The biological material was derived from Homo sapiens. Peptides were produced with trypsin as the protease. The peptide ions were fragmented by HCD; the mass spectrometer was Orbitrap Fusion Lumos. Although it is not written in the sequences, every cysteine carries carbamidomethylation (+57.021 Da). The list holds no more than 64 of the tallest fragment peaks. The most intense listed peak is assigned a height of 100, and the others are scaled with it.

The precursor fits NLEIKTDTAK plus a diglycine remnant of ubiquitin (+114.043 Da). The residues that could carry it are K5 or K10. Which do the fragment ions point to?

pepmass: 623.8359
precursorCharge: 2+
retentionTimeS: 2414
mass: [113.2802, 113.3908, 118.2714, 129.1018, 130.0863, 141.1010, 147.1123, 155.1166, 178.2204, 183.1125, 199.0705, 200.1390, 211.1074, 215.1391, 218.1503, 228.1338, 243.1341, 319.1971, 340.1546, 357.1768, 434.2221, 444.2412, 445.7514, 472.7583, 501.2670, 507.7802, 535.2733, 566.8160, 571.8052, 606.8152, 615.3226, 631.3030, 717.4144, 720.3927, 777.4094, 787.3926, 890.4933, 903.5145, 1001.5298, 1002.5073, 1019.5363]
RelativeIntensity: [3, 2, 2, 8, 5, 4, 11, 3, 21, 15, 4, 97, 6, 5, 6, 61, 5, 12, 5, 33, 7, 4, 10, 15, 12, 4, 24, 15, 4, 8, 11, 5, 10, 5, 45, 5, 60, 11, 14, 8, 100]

The observation of y_1 at 147.1123, y_3 at 319.1971 and y_5 at 535.2733 is consistent with K5 and inconsistent with K10. NLEIK[GG]TDTAK, modified at K5.

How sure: 99%
Fragment ions:
y_1: 147.1123
y_2: 218.1503
y_3: 319.1971
y_4: 434.2221
y_5: 535.2733
y_6: 777.4094
y_7: 890.4933
y_7^2: 445.7514
y_8: 1019.5363
y_9^2: 566.8160
b_2: 228.1338
b_3: 357.1768
y_1-H2O: 129.1018
y_1-NH3: 130.0863
y_8-H2O: 1001.5298
y_8-NH3: 1002.5073
y_8-H2O^2: 501.2670
b_2-NH3: 211.1074
b_3-NH3: 340.1546
a_2: 200.1390
precursor-NH3^2: 615.3226
int LE-CO: 215.1391
int LE: 243.1341